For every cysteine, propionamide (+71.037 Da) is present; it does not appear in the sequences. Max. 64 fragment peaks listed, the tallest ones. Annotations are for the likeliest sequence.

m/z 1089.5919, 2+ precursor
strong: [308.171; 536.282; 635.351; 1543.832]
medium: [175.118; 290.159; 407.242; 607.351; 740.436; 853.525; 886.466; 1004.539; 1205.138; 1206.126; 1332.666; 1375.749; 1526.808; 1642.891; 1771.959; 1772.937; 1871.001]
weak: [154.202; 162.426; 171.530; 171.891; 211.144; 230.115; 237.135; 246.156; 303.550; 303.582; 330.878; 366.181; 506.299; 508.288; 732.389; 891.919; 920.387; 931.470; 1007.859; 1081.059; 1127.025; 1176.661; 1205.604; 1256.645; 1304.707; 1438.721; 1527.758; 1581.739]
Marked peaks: 175.12 = y1+ +R | 246.16 = y2+ +A | 740.44 = y7+ | 853.53 = y8+ +L | 1304.71 = y12+ | 1375.75 = y13+ +A | 1543.83 = y15+ +PA | 1642.89 = y16+ +V | 1771.96 = y17+ +E | 886.47 = y17++ | 1871.00 = y18+ +V | 1004.54 = y19++ +H | 308.17 = b3+ +GIH | 407.24 = b4+ +V | 536.28 = b5+ +E | 635.35 = b6+ +V | 1438.72 = b14+ | 1526.81 = y15-NH3+ | 290.16 = b3-H2O+ | 508.29 = a5+ | 607.35 = a6+ | 211.14 = int(PL) | 237.14 = int(HV)
Best candidate: GIHVEVPAAEANHLGPLQVAR
Certainty: high
Mods: none
Theoretical neutral mass: 2177.1705 Da
Error: -0.6 ppm
Matched intensity: 77%
Bonds covered: 11 of 20
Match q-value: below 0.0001
Observed mass: 2177.169 Da
Residues the ladder does not order: G1-I2, P7-A8, E10-H13, G15-V19

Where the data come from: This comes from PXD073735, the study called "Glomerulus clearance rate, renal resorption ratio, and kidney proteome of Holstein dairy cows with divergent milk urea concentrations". Biological source: Bos taurus. Sample details: strain: German Holstein; material: kidney cortex and medulla; medium: total mixed ration, 15% crude protein. Digestion was done with trypsin. Spectra from Q Exactive HF.